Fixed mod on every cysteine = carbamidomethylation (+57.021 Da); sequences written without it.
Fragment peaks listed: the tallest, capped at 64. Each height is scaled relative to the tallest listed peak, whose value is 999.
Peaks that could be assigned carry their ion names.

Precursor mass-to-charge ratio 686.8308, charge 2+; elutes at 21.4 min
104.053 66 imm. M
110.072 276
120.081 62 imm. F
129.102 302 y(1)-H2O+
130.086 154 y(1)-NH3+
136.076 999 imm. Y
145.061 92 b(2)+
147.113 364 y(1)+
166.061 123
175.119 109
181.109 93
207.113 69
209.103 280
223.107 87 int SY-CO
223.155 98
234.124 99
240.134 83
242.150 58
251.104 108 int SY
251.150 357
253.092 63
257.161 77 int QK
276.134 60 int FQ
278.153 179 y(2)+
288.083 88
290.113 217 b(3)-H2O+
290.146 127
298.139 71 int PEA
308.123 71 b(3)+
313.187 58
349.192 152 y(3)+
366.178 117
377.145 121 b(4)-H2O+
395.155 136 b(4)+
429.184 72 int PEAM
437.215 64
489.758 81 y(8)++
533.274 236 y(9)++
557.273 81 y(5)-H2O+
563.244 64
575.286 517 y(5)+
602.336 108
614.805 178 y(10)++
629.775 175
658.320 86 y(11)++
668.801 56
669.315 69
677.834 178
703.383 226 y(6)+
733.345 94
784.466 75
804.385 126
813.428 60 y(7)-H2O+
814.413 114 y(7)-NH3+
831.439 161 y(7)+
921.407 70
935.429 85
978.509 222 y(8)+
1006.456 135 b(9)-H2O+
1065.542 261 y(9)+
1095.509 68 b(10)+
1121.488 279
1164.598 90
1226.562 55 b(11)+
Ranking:
* GSYSFQKPEAMK (very high, 99%)
PTMs: none
Chemical formula: C61H93N15O19S
Mass error: -1.6 ppm
Explained intensity: 62%
Bond coverage: 10 of 11
Stretches of unproven order: P8-E9

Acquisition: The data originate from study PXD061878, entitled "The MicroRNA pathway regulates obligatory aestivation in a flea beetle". Source organism: Psylliodes chrysocephalus. Conditions of this sample: material: whole body, adult females (pool of 4). Proteins were subjected to digestion with trypsin. Precursors were fragmented using HCD; instrument: Q Exactive.